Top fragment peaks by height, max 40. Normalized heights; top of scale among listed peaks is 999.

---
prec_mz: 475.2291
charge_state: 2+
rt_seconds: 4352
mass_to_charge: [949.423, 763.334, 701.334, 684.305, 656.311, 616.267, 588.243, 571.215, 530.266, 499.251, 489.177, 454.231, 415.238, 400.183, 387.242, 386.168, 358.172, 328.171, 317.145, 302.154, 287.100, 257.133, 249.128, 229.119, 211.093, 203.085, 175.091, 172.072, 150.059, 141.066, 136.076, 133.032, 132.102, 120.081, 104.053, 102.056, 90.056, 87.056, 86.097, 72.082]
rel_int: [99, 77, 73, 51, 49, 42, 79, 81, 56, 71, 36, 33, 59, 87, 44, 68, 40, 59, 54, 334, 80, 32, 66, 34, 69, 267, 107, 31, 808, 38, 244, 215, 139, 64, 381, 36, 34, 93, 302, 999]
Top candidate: MAVIDGNVM [99%]
Mods: none; Elemental formula: C39H68N10O13S2; Precursor mass error: +2.9 ppm; Intensity explained: 71%; Cleavages seen: 6 of 8; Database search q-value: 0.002; From protein: Clustered mitochondria protein homolog (CLUH, O75153); Species: Homo sapiens; Order not fixed by the main ion series: M1-A2, G6-N7
Marked peaks:
Imm-V 72.082
Imm-L/I 86.097
Imm-N 87.056
Imm-M 104.053
y1 150.059
int(GN) 172.072
a2 175.091
b2 203.085
int(ID) 229.119
y2 249.128
int(DGN) 287.100
b3 302.154
int(DGNV) 386.168
a4 387.242
int(IDGN) 400.183
b4 415.238
b5 530.266
b7-NH3 684.305
b7 701.334

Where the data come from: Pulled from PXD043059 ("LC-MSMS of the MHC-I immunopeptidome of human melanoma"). The sample was sourced from Homo sapiens. Conditions of this sample: extract: MHC class I immunoprecipitated peptides. Take into account that no protease digestion was applied to these peptides. The instrument was orbitrap.